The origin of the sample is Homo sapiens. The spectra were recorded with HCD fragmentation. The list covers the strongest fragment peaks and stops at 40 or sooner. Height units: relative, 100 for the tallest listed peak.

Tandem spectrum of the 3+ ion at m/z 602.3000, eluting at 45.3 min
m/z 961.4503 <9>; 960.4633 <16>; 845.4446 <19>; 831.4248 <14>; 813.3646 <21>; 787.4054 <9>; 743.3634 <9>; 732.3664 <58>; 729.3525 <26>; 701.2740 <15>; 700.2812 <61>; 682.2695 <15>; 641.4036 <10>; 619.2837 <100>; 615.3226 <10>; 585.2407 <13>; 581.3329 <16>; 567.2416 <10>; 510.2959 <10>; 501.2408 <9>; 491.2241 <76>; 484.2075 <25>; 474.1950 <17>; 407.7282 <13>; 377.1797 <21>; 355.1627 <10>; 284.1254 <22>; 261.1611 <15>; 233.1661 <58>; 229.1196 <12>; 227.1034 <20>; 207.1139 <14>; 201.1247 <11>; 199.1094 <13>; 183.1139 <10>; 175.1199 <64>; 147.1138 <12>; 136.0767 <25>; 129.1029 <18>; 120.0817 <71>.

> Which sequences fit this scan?
FLPEGAETDLLQNSDR (0.99)

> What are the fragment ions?
175.1199 y1; 377.1797 y3; 491.2241 y4; 619.2837 y5; 732.3664 y6; 845.4446 y7; 261.1611 b2; 615.3226 b6; 474.1950 y4-NH3; 233.1661 a2; 199.1094 internal PE-CO; 201.1247 internal DL-CO; 227.1034 internal PE; 229.1196 internal DL; 284.1254 internal PEG; 355.1627 internal PEGA; 484.2075 internal PEGAE; 120.0817 immonium F

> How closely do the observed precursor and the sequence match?
Theoretical m/z = 602.2952, thus error = +7.9 ppm.